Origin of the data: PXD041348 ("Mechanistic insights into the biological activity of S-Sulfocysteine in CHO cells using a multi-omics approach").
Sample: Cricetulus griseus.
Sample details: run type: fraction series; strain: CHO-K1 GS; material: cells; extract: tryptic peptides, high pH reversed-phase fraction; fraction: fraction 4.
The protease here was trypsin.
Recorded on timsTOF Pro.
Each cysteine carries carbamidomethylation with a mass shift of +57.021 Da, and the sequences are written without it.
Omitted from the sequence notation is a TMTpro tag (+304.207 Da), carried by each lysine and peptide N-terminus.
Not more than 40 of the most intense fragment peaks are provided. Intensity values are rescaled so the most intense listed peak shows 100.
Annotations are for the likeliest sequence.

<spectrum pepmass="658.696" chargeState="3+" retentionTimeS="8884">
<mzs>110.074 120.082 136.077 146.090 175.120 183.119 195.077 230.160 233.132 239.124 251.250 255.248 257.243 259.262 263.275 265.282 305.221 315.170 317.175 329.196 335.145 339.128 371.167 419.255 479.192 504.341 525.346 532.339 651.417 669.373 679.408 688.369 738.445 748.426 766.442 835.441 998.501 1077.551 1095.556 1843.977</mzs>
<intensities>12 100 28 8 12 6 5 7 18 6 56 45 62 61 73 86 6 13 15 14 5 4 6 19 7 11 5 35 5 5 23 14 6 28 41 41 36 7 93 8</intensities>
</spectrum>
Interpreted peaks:
| m/z | ion |
|---|---|
| 175.120 | y1+ |
| 688.369 | y6+ |
| 835.441 | y7+ |
| 998.501 | y8+ |
| 1095.556 | y9+ |
| 419.255 | b1+ |
| 532.339 | b2+ |
| 679.408 | b3+ |
| 766.442 | b4+ |
| 1077.551 | y9-H2O+ |
| 748.426 | b4-H2O+ |
| 504.341 | a2+ |
| 651.417 | a3+ |
| 738.445 | a4+ |
| 120.082 | F immonium |
| 136.077 | Y immonium |
Putative peptide: NIFSIPYFQQTGVR
ID confidence: almost certain
PTMs: only the fixed ones
Molecular formula: C86[13C]7H141N21[15N]2O24
Calculated monoisotopic mass: 1973.0695 Da
Explained intensity: 48%
Cleavages seen: 9 of 13
Precursor neutral mass: 1973.066 Da
Peptide ends: one end was not made by the enzyme